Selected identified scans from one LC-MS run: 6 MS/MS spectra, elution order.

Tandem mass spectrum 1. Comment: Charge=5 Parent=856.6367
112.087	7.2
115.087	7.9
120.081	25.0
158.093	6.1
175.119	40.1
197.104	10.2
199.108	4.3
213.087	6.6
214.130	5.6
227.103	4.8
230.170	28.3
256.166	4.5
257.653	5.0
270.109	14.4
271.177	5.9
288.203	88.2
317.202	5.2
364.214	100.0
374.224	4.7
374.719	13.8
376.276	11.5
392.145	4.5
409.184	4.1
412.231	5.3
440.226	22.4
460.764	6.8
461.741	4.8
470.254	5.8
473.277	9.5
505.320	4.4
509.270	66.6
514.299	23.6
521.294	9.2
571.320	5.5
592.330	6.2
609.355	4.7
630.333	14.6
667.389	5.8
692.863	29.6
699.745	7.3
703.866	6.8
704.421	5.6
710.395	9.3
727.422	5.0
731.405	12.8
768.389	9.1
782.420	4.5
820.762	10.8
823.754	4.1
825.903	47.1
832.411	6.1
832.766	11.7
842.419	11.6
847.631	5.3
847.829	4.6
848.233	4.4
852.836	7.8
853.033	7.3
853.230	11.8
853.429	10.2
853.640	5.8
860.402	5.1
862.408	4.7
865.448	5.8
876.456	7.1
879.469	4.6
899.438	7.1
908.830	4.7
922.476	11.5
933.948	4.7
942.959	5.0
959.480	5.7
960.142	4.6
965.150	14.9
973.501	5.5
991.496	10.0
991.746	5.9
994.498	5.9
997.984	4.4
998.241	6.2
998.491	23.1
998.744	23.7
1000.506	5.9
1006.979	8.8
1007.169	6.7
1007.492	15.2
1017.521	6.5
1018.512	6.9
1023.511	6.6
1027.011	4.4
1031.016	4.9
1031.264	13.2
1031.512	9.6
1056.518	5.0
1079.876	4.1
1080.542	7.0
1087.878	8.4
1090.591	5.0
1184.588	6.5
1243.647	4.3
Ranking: {"(+229.16)-SGFARPGDLEFEDFSQVINRVPSDSSLGTPDGRPELR with an M+2 precursor": "fairly high, 95%"}
Molecular formula: C183[13C]4H291N52[15N]O62
Intensity explained: 71%
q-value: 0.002
Fragment assignments:
- R-NH3 immonium, 112.087
- F immonium, 120.081
- y1-NH3, 158.093
- y1, 175.119
- internal-TP, 199.108
- internal-PD, 213.087
- internal-GR, 214.130
- internal-PE, 227.103
- whole tag, 230.170
- y4++, 257.653
- internal-PGD, 270.109
- y2-NH3, 271.177
- y2, 288.203
- b1, 317.202
- y6++, 364.214
- b2, 374.224
- b5++, 374.719
- internal-FED, 392.145
- internal-GRPE, 440.226
- y8-NH3++, 461.741
- y8++, 470.254
- b8++, 509.270
- y4, 514.299
- b3, 521.294
- b4, 592.330
- b10++, 630.333
- y13++, 692.863
- b11++, 703.866
- y6-NH3, 710.395
- y6, 727.422
- b5-NH3, 731.405
- b12++, 768.389
- b13++, 825.903
- y16++, 842.419
- precursor-NH3^5, 852.836
- precursor-NH3^5 isotope, 853.033
- precursor-NH3^5 2nd isotope, 853.230
- precursor-NH3^5 3rd isotope, 853.429
- b21+++, 865.448
- y24+++, 876.456
- b14++, 899.438
- y8-NH3, 922.476
- b15-H2O++, 933.948
- b15++, 942.959
- b24+++, 965.150
- b16-H2O++, 997.984
- b16-H2O++ isotope, 998.491
- b8-NH3, 1000.506
- b16++, 1006.979
- y19-NH3++, 1018.512
- b17++, 1056.518
- b28+++, 1079.876
- y10-NH3, 1080.542

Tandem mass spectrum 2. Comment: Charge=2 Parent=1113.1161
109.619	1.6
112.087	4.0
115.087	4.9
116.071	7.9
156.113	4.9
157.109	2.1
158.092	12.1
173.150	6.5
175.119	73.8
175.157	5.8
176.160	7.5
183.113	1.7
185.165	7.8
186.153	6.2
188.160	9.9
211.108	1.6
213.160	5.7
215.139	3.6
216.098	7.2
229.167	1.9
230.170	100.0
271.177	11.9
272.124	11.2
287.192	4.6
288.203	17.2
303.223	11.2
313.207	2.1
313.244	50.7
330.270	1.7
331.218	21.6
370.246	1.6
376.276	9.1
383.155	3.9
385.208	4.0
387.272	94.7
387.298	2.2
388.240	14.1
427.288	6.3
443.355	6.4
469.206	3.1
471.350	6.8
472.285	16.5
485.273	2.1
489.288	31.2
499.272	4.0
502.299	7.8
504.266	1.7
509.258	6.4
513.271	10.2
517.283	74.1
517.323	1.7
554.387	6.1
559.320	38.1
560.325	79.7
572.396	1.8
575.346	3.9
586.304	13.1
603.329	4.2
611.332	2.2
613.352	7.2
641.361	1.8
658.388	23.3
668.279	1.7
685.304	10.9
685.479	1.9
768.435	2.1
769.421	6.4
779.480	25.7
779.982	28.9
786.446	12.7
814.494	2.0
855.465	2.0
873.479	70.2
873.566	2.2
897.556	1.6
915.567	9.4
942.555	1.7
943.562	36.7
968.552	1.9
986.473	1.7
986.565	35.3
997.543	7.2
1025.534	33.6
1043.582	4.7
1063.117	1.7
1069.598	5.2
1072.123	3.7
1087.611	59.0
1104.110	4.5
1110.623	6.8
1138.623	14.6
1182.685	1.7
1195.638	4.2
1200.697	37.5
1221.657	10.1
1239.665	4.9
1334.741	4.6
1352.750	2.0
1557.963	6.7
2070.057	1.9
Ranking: {"(+229.16)-TGEC(+47.98)K(+229.16)ITLSQVGDVLR": "fairly high, 90%"}
Molecular formula: C88[13C]8H167N23[15N]2O32S
Mass error: +1.7 ppm
Intensity explained: 73%
Fragment assignments:
- R-NH3 immonium, 112.087
- y1-H2O, 157.109
- y1-NH3, 158.092
- y1, 175.119
- internal-VL-CO, 185.165
- internal-VL, 213.160
- internal-IT, 215.139
- internal-SQ, 216.098
- whole tag, 230.170
- y2-NH3, 271.177
- internal-VGD, 272.124
- y2, 288.203
- a1, 303.223
- b1, 331.218
- y3-NH3, 370.246
- internal-GDVL, 385.208
- y3, 387.272
- b2, 388.240
- internal-K(+229.16)I-CO, 443.355
- internal-K(+229.16)I, 471.350
- y4-NH3, 485.273
- a3, 489.288
- b3-H2O, 499.272
- y4, 502.299
- internal-C(+47.98)K(+229.16), 509.258
- b3, 517.283
- internal-K(+229.16)IT-H2O, 554.387
- y5, 559.320
- internal-K(+229.16)IT, 572.396
- y6-NH3, 641.361
- y6, 658.388
- b4, 668.279
- internal-K(+229.16)ITL, 685.479
- y7-H2O, 768.435
- y7-NH3, 769.421
- y12++, 779.480
- y12++ isotope, 779.982
- y7, 786.446
- y8-H2O, 855.465
- y8, 873.479
- y9-H2O, 968.552
- y9, 986.565
- a5, 997.543
- b5, 1025.534
- y10-H2O, 1069.598
- y10, 1087.611
- precursor-H2O++, 1104.110
- a6, 1110.623
- b6, 1138.623
- y11-H2O, 1182.685
- y11, 1200.697
- b7-H2O, 1221.657
- b7, 1239.665
- b8-H2O, 1334.741
- b8, 1352.750
- y12, 1557.963

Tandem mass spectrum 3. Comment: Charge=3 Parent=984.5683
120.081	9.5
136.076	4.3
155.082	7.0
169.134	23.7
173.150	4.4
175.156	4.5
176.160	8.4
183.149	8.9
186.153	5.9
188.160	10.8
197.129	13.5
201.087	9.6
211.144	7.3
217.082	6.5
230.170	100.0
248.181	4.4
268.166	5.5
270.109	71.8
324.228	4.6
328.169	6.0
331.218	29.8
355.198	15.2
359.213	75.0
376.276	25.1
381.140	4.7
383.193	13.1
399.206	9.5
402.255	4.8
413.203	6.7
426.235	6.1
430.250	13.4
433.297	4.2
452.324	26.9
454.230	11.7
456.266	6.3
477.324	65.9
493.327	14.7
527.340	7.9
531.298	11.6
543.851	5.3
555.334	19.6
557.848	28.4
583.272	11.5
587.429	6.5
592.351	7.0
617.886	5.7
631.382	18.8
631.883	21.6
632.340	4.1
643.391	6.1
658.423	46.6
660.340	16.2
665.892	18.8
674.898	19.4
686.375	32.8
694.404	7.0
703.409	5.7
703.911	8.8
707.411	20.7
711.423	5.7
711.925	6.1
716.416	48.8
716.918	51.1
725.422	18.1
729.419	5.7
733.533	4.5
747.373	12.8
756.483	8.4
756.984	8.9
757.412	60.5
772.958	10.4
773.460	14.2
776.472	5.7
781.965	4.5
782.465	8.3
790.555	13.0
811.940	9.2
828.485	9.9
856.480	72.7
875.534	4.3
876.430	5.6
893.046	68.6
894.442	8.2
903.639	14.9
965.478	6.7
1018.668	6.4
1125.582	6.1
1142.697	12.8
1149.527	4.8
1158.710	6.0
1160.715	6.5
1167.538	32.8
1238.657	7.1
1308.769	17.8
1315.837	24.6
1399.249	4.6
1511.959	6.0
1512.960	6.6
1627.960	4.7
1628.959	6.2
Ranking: {"(+229.16)-EPVMAVPGDLAEPVPSLDLGK(+229.16)K(+229.16) with an M+2 precursor": "high, 99%"}
Molecular formula: C125[13C]12H228N27[15N]3O38S
Intensity explained: 47%
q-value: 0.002
Fragment assignments:
- whole tag, 230.170
- internal-AVP, 268.166
- internal-PGD, 270.109
- internal-PVM, 328.169
- a1, 331.218
- b1, 359.213
- y1, 376.276
- internal-PGDL, 383.193
- internal-PVMA, 399.206
- internal-PSLD, 413.203
- y4++, 452.324
- internal-PGDLA, 454.230
- b2, 456.266
- a3, 527.340
- b3, 555.334
- internal-PGDLAE, 583.272
- y8++, 658.423
- b4, 686.375
- a5, 729.419
- y2, 733.533
- y10++, 756.483
- y10++ isotope, 756.984
- b5, 757.412
- y3, 790.555
- a6, 828.485
- b6, 856.480
- y4, 903.639
- y5, 1018.668
- b9, 1125.582
- b10, 1238.657
- y8, 1315.837
- y10, 1511.959
- y10 isotope, 1512.960

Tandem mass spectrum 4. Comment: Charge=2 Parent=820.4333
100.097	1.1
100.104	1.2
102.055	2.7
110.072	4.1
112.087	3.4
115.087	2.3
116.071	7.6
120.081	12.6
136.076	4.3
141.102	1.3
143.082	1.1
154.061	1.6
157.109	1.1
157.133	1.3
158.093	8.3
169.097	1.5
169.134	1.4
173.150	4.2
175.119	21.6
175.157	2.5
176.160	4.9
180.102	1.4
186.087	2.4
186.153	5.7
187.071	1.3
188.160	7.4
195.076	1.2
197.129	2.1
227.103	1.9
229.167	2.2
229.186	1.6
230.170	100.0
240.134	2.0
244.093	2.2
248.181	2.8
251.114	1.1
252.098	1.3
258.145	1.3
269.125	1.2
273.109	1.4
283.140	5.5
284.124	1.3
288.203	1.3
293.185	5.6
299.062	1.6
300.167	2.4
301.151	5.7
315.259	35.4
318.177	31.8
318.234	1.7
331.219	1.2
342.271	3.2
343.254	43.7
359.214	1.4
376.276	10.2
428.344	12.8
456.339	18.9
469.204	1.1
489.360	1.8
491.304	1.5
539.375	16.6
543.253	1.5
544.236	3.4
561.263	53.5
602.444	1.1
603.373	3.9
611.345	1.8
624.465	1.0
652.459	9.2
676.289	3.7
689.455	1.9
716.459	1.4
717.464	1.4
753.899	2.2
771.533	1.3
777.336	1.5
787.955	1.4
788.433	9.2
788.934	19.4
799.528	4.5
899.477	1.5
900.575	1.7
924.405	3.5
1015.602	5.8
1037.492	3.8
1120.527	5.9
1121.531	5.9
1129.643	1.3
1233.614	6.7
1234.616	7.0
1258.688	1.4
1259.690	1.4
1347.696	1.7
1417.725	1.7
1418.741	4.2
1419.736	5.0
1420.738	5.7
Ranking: {"(+229.16)-IIM(+15.99)LFTDGGEE(+14.02)R": "fairly high, 90%"}
Molecular formula: C69[13C]4H119N16[15N]O23S
Mass error: +1.9 ppm
Intensity explained: 74%
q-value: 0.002
Fragment assignments:
- E immonium, 102.055
- R-NH3 immonium, 112.087
- F immonium, 120.081
- y1-H2O, 157.109
- y1-NH3, 158.093
- y1, 175.119
- internal-GE, 187.071
- whole tag, 230.170
- internal-GGE, 244.093
- internal-EE(+14.02), 273.109
- y2-H2O, 300.167
- y2-NH3, 301.151
- a1, 315.259
- y2, 318.177
- b1, 343.254
- a2, 428.344
- b2, 456.339
- b3-CH4SO, 539.375
- y5-H2O, 543.253
- y5-NH3, 544.236
- y5, 561.263
- b3, 603.373
- b4-CH4SO, 652.459
- y6, 676.289
- b4, 716.459
- y7, 777.336
- precursor-CH4SO++, 788.433
- b5-CH4SO, 799.528
- b6-CH4SO, 900.575
- y8, 924.405
- b7-CH4SO, 1015.602
- y9, 1037.492
- y10-CH4SO, 1120.527
- y10-CH4SO isotope, 1121.531
- b9-CH4SO, 1129.643
- y11-CH4SO, 1233.614
- y11-CH4SO isotope, 1234.616
- b10-CH4SO, 1258.688
- b10-CH4SO isotope, 1259.690

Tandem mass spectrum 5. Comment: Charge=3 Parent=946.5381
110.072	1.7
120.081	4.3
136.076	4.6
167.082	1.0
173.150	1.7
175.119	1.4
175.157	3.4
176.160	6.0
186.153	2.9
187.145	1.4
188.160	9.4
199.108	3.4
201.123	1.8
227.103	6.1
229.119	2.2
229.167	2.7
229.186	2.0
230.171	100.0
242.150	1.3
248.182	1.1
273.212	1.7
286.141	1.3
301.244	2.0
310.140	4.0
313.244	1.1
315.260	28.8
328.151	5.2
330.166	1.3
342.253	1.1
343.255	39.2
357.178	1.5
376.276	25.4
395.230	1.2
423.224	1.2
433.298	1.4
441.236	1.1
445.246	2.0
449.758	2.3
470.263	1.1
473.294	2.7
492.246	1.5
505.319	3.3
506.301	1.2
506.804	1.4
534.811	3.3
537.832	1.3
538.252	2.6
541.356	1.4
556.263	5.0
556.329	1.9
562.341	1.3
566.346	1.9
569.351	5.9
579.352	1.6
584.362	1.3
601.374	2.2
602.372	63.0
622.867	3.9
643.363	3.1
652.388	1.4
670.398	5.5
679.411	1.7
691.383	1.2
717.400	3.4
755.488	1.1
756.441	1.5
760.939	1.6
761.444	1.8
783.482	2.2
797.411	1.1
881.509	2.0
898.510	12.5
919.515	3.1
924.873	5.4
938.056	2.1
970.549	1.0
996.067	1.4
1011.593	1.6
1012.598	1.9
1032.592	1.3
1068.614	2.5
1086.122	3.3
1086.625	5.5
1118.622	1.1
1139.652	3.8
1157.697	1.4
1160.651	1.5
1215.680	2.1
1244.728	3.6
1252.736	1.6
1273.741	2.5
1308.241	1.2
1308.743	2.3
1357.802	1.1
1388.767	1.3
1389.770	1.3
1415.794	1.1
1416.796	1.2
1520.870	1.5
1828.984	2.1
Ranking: {"(+229.16)-LPETIDLGALYLSM(+15.99)K(+229.16)DPEK(+229.16) with an M+1 precursor": "high, 99%"}
Molecular formula: C120[13C]12H217N24[15N]3O38S
Intensity explained: 75%
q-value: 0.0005
Fragment assignments:
- Y immonium, 136.076
- internal-PE-CO, 199.108
- internal-LS, 201.123
- internal-PE, 227.103
- internal-ID, 229.119
- whole tag, 230.171
- internal-LGA, 242.150
- internal-DLG, 286.141
- internal-PET-H2O, 310.140
- a1, 315.260
- internal-PET, 328.151
- internal-TID, 330.166
- b1, 343.255
- internal-DLGA, 357.178
- y1, 376.276
- internal-PETI, 441.236
- internal-K(+229.16)D, 473.294
- y2, 505.319
- y5++, 537.832
- a3, 541.356
- internal-PETID, 556.263
- b3, 569.351
- y3-H2O, 584.362
- y3, 602.372
- b4-H2O, 652.388
- b4, 670.398
- y4, 717.400
- a5, 755.488
- b5, 783.482
- b6, 898.510
- precursor-CH4SO+++, 924.873
- b7, 1011.593
- b7 isotope, 1012.598
- b8, 1068.614
- b9, 1139.652
- y6-CH4SO, 1157.697
- y7-CH4SO, 1244.728
- b10, 1252.736
- y8-CH4SO, 1357.802
- b11, 1415.794
- b11 isotope, 1416.796
- y9-CH4SO, 1520.870

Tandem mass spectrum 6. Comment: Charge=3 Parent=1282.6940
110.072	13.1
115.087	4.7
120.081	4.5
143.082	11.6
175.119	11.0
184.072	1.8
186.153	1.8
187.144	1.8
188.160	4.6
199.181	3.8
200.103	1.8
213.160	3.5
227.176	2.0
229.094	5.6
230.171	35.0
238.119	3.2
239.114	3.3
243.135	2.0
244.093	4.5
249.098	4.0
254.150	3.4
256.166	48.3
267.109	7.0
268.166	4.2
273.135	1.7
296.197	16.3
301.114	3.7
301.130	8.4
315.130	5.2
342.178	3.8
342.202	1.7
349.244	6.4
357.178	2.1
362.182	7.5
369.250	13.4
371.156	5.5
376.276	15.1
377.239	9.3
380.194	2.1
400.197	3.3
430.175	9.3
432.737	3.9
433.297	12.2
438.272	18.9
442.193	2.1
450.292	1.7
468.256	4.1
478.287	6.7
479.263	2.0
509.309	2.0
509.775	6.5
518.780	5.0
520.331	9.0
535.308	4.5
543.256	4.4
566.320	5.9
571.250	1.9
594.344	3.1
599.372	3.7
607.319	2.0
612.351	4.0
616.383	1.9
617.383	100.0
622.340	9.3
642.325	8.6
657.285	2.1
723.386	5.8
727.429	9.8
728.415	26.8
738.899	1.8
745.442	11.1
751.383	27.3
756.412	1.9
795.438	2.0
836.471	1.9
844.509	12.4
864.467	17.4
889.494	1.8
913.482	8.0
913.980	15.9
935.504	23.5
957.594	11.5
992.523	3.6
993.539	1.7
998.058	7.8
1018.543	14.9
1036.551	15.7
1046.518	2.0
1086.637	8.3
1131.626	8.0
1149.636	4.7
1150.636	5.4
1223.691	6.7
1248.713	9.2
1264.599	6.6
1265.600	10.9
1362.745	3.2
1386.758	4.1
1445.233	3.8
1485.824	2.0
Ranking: {"(+229.16)-FTGSELATLVNNLNDAQDIIVYHELVQPSGK(+229.16) with an M+2 precursor": "high, 98%"}
Molecular formula: C166[13C]8H277N41[15N]2O54
Intensity explained: 70%
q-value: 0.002
Fragment assignments:
- H immonium, 110.072
- F immonium, 120.081
- internal-II-CO, 199.181
- internal-AQ, 200.103
- internal-LV, 213.160
- internal-II, 227.176
- internal-NN, 229.094
- whole tag, 230.171
- internal-HE-CO, 239.114
- internal-EL, 243.135
- internal-QD, 244.093
- internal-HE-H2O, 249.098
- internal-HE, 267.109
- internal-YH-CO, 273.135
- internal-NDA, 301.114
- internal-YH, 301.130
- internal-DAQ, 315.130
- internal-NNL, 342.178
- internal-DII, 342.202
- a1, 349.244
- internal-QDI, 357.178
- internal-HEL-H2O, 362.182
- y1, 376.276
- b1, 377.239
- internal-HEL, 380.194
- internal-VYH, 400.197
- internal-YHE, 430.175
- y2, 433.297
- internal-LVQP, 438.272
- a2, 450.292
- b2, 478.287
- internal-HELV, 479.263
- y3, 520.331
- b3, 535.308
- internal-YHEL, 543.256
- a4, 594.344
- y4-H2O, 599.372
- y9++, 612.351
- y4, 617.383
- b4, 622.340
- a5, 723.386
- y5-H2O, 727.429
- y5-NH3, 728.415
- y5, 745.442
- b5, 751.383
- a6, 836.471
- y6, 844.509
- b6, 864.467
- b7, 935.504
- y7, 957.594
- b8-H2O, 1018.543
- b8, 1036.551
- y8, 1086.637
- b9-H2O, 1131.626
- b9, 1149.636
- b9 isotope, 1150.636
- y9, 1223.691
- b10, 1248.713
- b11, 1362.745
- y10, 1386.758
- y11, 1485.824

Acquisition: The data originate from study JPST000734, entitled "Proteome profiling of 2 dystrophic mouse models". Species sampled: Mus musculus. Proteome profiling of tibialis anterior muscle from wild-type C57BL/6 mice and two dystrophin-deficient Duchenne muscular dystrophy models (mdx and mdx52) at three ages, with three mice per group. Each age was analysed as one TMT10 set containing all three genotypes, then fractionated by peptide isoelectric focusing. Conditions of this sample: strain: C57BL/6 background; material: tibialis anterior muscle; health: mixed: healthy and Duchenne muscular dystrophy models; time: 16 weeks of age; multiplexed genotypes: wild type, mdx, mdx52 (3 mice each); fraction: IEF fraction 35. The proteins underwent trypsin digestion. Mass spectrometer: Q Exactive. Fragmentation method: HCD.